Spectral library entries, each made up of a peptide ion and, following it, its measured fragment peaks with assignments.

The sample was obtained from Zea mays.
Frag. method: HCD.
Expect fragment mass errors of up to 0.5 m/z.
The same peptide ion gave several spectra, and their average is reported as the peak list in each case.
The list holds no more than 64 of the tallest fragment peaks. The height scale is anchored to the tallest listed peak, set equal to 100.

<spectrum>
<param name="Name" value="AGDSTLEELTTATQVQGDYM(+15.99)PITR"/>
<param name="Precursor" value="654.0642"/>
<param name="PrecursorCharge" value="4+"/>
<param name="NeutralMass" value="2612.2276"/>
<m_z>120.1 129.2 130.1 136.1 147.1 157.0 159.0 171.1 173.1 175.1 183.2 185.1 187.1 199.1 211.2 215.1 230.1 243.4 244.1 256.2 259.1 276.1 283.1 284.2 286.0 301.1 329.1 389.3 419.1 439.2 469.2 484.2 485.3 486.3 487.2 488.2 508.4 509.3 527.2 528.3 540.0 542.0 569.2 586.2 595.4 633.3 636.4 644.6 645.4 674.3 712.0 732.4 750.1 796.5 803.3 904.4 905.4 968.4 969.4 970.4 1032.5 1033.5 1096.5 1097.4</m_z>
<height>11.1 17.7 8.8 34.2 8.6 8.0 8.4 12.3 10.5 16.4 13.9 15.7 12.4 10.9 9.0 14.2 20.4 20.8 17.1 8.6 10.5 15.1 8.6 9.9 8.0 9.5 8.6 9.0 8.3 8.5 10.1 8.1 8.3 100.0 31.0 10.0 10.9 9.4 9.5 8.7 12.9 8.6 12.3 8.3 11.9 12.2 15.7 11.5 30.1 9.9 11.4 15.5 9.9 10.4 10.6 21.0 12.9 23.9 13.1 8.5 13.8 10.2 14.7 10.4</height>
<annotation>"" "b2" "" "imm Y" "" "y1-H2O" "" "" "" "y1" "" "" "" "" "" "" "" "" "b3" "" "y2-NH3" "y2" "" "" "" "" "" "y3" "" "" "y4-NH3" "" "" "y4" "y4 13C" "" "" "" "b6-H2O" "" "" "" "" "" "b12++" "y5" "" "" "b13++" "b7" "" "" "" "y6" "b8" "" "" "y8" "y8 13C" "" "" "" "y9" "y9 13C"</annotation>
</spectrum>
Certainty: 0.99

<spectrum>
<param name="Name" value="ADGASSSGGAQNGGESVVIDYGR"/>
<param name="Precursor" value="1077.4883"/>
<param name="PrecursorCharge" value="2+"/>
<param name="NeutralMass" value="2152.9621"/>
<m_z>136.1 147.1 175.3 232.2 244.2 286.1 357.2 359.6 395.2 426.2 444.2 459.2 510.3 511.4 539.0 584.3 593.4 605.3 610.3 619.5 623.4 624.4 657.2 673.4 690.4 722.4 723.5 757.3 781.6 791.1 797.9 817.6 818.6 864.6 868.5 908.6 914.6 942.4 991.8 1023.8 1030.7 1034.0 1043.3 1063.7 1066.1 1071.5 1081.2 1098.5 1099.5 1151.7 1175.8 1265.7 1266.7 1314.8 1354.9 1376.6 1393.8 1464.9 1522.7 1579.0 1579.9 1665.9 1666.9 1752.8</m_z>
<height>13.9 14.1 15.6 14.1 14.6 100.0 62.6 13.7 89.4 30.4 27.8 14.9 72.9 24.9 15.2 14.8 18.7 13.7 18.8 18.8 55.1 24.1 28.4 17.4 16.0 47.7 34.8 15.9 15.9 19.7 16.2 16.9 31.9 13.8 14.1 16.8 13.6 22.3 14.1 20.0 21.1 17.0 16.4 18.6 19.0 13.9 15.8 34.4 43.5 26.7 23.6 36.3 20.3 13.6 16.4 15.7 21.6 13.8 14.4 21.0 24.0 14.5 14.7 16.5</height>
<annotation>"imm Y" "" "y1" "y2" "b3" "" "" "" "y3" "" "" "" "y4" "y4 13C" "" "" "" "a8" "" "" "y5" "y5 13C" "" "" "b9" "y6" "" "" "" "" "" "" "" "" "" "y8" "" "" "" "" "" "" "" "" "" "" "" "" "b14-H2O" "y11" "" "y12" "y12 13C" "" "" "" "y13" "y14" "" "y16" "y16 13C" "y17" "y17 13C" "y18"</annotation>
</spectrum>
Certainty: 0.99

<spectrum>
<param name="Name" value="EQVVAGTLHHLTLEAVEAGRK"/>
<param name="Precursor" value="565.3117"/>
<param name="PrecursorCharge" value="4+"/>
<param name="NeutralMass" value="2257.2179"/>
<m_z>136.0 147.1 201.1 240.1 242.2 329.3 330.4 339.2 340.2 360.4 414.3 415.3 428.3 432.3 486.6 528.5 531.4 537.5 560.4 561.4 586.7 601.8 617.5 622.6 623.5 635.0 659.5 660.5 682.7 713.5 716.6 730.6 731.5 732.6 740.6 813.6 829.6 838.7 843.6 859.6 860.6 866.7 893.2 900.6 902.3 903.2 945.6 972.6 1073.6 1074.7 1144.7 1186.7 1323.8</m_z>
<height>20.9 26.8 20.1 87.0 8.5 7.6 17.3 65.2 17.7 18.6 15.1 11.0 11.9 33.3 7.9 19.5 13.4 51.6 100.0 31.0 19.7 45.4 17.2 26.8 8.4 39.1 61.7 20.0 11.6 10.5 8.9 84.0 46.4 12.8 8.8 9.7 14.9 10.9 8.0 34.3 14.5 37.3 14.4 20.6 92.8 24.9 18.0 17.2 36.1 17.4 10.8 13.6 12.8</height>
<annotation>"" "y1" "" "b2-H2O" "" "a3" "y6++" "b3-H2O" "" "y3" "y4-NH3" "" "a4" "" "y9++" "" "" "y10++" "y5" "y5 13C" "" "y17+++" "" "" "" "y18+++ or b12-H2O++" "y6" "y6 13C" "" "y7-NH3" "" "y7" "y7 13C" "" "" "" "" "" "" "y8" "y8 13C" "y16++" "y17-H2O++" "" "y17++" "" "" "y9" "y10" "y10 13C" "" "y11" "y12"</annotation>
</spectrum>
Certainty: 0.99

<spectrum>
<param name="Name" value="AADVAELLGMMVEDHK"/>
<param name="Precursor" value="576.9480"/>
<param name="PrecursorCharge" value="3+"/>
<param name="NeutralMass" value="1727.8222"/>
<m_z>129.3 143.0 147.1 156.0 171.1 173.1 187.2 199.3 201.1 215.1 243.1 258.1 266.2 284.2 285.2 286.2 300.2 314.3 329.3 339.3 357.3 382.1 387.4 395.3 399.3 400.3 413.4 415.2 427.4 441.4 474.0 510.4 528.3 529.3 530.5 538.3 587.1 603.5 612.4 627.4 628.5 642.6 651.5 687.2 689.1 758.5 759.5 800.4 818.4 889.5 890.6 928.5 929.5 946.5 947.5 948.5 1041.6 1059.6 1060.6 1061.6 1172.6 1173.6 1301.7 1372.8</m_z>
<height>9.0 35.4 6.8 6.6 11.0 11.6 46.8 7.0 37.2 28.5 8.8 48.1 14.5 42.2 6.2 25.0 9.4 31.2 12.6 6.0 8.5 6.4 6.0 5.5 15.8 6.6 6.7 19.6 6.1 6.6 9.3 11.1 27.0 6.2 5.7 8.0 7.3 7.1 6.5 23.6 6.8 6.9 7.5 9.8 5.7 30.9 9.6 11.0 7.5 16.8 7.5 16.0 5.6 100.0 36.6 12.6 8.7 41.8 18.1 6.8 16.7 8.9 6.6 7.5</height>
<annotation>"" "b2 or y2++" "y1" "" "" "" "" "" "" "" "" "b3" "y2-H2O" "y2" "" "" "" "y5++" "a4" "b4-H2O" "b4" "" "" "" "y3" "" "" "" "" "" "y8++" "y4-H2O" "y4" "y4 13C" "" "" "y10++" "" "" "y5" "y5 13C" "" "y11++" "y12++" "" "y6" "y6 13C" "" "" "y7" "y7 13C" "y8-H2O" "" "y8" "y8 13C" "" "" "y9" "y9 13C" "" "y10" "y10 13C" "y11" "y12"</annotation>
</spectrum>
Certainty: 0.99